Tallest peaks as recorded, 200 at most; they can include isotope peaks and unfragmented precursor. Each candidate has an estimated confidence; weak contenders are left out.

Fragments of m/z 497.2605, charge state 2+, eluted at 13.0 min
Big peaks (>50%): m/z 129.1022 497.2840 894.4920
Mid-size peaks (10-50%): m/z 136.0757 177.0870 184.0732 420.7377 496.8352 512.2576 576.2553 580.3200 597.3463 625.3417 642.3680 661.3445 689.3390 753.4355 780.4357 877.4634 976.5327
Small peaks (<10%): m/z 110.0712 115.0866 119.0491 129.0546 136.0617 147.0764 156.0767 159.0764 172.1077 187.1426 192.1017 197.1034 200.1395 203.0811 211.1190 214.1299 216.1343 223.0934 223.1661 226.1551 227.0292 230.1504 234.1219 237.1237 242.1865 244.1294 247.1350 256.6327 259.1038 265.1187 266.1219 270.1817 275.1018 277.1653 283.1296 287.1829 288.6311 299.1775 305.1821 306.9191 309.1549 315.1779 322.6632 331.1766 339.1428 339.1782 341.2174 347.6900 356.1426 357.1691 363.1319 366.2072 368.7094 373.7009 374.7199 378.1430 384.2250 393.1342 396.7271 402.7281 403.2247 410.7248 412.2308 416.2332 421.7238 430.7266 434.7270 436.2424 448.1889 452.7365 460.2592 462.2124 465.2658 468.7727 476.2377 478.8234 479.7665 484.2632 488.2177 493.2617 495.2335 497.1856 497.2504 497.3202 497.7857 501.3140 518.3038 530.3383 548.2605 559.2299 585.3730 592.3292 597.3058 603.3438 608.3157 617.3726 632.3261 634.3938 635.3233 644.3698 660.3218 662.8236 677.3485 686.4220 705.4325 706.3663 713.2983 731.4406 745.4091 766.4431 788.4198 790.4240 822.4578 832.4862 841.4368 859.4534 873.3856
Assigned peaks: 177.0870 = y2 +SA, 305.1821 = y3 +K, 214.1299 = b2 +GR, 315.1779 = b3 +T, 462.2124 = b4 +M(ox), 576.2553 = b5 +N, 288.6311 = b5^2, 689.3390 = b6 +I, 452.7365 = b8^2 +KS, 159.0764 = y2-H2O, 197.1034 = b2-NH3, 223.0934 = b4-NH3^2, 512.2576 = b5-CH4SO, 559.2299 = b5-NH3, 625.3417 = b6-CH4SO, 753.4355 = b7-CH4SO, 287.1829 = a3, 548.2605 = a5, 661.3445 = a6
Sequence: GRTM(ox)NIKSA [high, 99%]
Chemical formula: C39H72N14O14S
Intensity explained: 23%
Protein match: Hypoxia-inducible factor 1-alpha (HIF1A, Q16665)
Protein positions: 179-187
Organism: Homo sapiens
Order not shown by the fragments: G1-R2
Further peaks fit a co-eluting peptide: GRYSGRKAV/2 at m/z 497.28, with 530.3383 = y5, 617.3726 = y6, 677.3485 = b6, 780.4357 = y7

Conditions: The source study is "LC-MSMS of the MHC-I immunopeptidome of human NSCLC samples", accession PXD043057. The sample originates from Homo sapiens. Sample conditions: material: lung tumor tissue; clinical group: non-small cell lung carcinoma; extract: MHC class I immunoprecipitation (W6/32), eluted peptides. These peptides were analyzed without prior protease digestion. The instrument was orbitrap.